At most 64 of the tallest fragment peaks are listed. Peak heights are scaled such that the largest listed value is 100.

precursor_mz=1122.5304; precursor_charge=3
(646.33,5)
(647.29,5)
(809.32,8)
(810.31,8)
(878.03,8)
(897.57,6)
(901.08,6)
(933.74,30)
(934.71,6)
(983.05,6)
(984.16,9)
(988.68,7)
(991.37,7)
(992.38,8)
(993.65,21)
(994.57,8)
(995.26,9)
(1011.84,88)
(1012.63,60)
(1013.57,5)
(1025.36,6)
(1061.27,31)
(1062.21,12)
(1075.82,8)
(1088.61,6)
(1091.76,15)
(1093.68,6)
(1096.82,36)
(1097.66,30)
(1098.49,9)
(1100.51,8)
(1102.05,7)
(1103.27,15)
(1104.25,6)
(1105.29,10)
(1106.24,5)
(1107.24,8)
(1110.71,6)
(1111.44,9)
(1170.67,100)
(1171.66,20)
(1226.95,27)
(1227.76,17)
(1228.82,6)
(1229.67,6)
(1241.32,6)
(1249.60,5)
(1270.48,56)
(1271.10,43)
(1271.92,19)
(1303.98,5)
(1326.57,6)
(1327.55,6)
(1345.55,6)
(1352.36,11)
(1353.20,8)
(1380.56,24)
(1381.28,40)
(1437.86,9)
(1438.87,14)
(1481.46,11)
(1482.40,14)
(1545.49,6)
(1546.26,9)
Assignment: EM(ox)QSDGYSIFAVGVADADYSELVSIGSKPSAR
Posterior probability: 90%
Next best: none close
Mods: oxidation on M2; Chemical formula: C145H225N37O53S; Theoretical neutral mass: 3364.5769 Da; Matched intensity: 33%; Backbone bonds with an ion: 11 of 31; Protein: Collagen alpha-1(XIV) chain (COL14A1, A0A9L0RD15); Location: 1156-1187; Taxon: Equus caballus; Neutral mass: 3364.569 Da
Fragment matches:
933.74 y18²⁺
983.05 y19²⁺
1011.84 y20²⁺
1061.27 y21²⁺
1096.82 y22²⁺
1226.95 y24²⁺
1270.48 y25²⁺
1380.56 y27²⁺
1437.86 y28²⁺
1481.46 y29²⁺
1545.49 y30²⁺
809.32 b7-H2O
1326.57 b12-H2O

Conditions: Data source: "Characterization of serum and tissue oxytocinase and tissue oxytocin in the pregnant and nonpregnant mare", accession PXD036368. Source organism: Equus caballus. Digest: trypsin. Measured on Orbitrap Fusion. The fragment scans are low resolution (about ±0.5 m/z).